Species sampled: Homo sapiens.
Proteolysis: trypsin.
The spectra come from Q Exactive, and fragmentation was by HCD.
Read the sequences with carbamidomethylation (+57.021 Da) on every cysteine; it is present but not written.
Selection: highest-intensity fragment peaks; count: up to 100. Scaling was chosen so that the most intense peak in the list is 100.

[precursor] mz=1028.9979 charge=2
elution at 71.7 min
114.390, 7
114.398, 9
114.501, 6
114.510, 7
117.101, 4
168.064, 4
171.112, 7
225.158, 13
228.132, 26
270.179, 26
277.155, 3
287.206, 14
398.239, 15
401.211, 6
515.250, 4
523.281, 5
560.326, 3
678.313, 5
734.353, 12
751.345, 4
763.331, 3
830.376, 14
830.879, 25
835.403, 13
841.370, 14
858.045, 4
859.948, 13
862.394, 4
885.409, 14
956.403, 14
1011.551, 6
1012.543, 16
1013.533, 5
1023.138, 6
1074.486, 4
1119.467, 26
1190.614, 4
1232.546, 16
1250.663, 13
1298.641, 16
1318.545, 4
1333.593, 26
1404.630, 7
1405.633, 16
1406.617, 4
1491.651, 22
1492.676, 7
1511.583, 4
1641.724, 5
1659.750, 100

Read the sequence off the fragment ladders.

The 2+ precursor at m/z 1028.9979 corresponds to a neutral mass of 2055.981 Da.

Stepping through the y ions from the C-terminus, beginning from water plus a proton (19.018):
y 401.211: +382.193 = an unresolved gap
y 515.250: +114.039 = N
y 678.313: +163.063 = Y
y 841.370: +163.057 = Y
y 956.403: +115.033 = D
y 1119.467: +163.064 = Y
y 1232.546: +113.079 = L/I
y 1333.593: +101.047 = T
y 1404.630: +71.037 = A
y 1491.651: +87.021 = S
y 1659.750: +168.099 = a gap that fits A + P (order open)
From: last y ion; to: whole peptide (MH+); difference: 397.24 = an unresolved gap

The b series is read from the N-terminus and starts from a proton (1.007):
b2 171.112: +170.105 = a gap that fits A + V, or G + L/I (order open)
b3 270.179: +99.067 = V
b4 398.239: +128.060 = Q

Sequence with mass gaps: (170.105 Da)VQ(168.099 Da)SATLYDYYN(382.193 Da). Leu and Ile weigh the same, so both are written L.

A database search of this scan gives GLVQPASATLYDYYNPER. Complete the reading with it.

170.105 Da is GL, whose residues add up to 170.106.
168.099 Da is PA, whose residues add up to 168.090.
382.193 Da is PER, whose residues add up to 382.196.
Its calculated mass is 2055.990 Da, and the precursor gives 2055.981.

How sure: 0.99
Ions assigned: 171.112 [b2] | 228.132 [VQ internal] | 270.179 [b3] | 398.239 [b4] | 401.211 [y3] | 515.250 [y4] | 678.313 [y5] | 830.376 [y14^2] | 830.879 [y14^2 iso1] | 841.370 [y6] | 885.409 [y15-18^2] | 956.403 [y7] | 1119.467 [y8] | 1232.546 [y9] | 1333.593 [y10] | 1404.630 [y11] | 1491.651 [y12] | 1641.724 [y14-18] | 1659.750 [y14]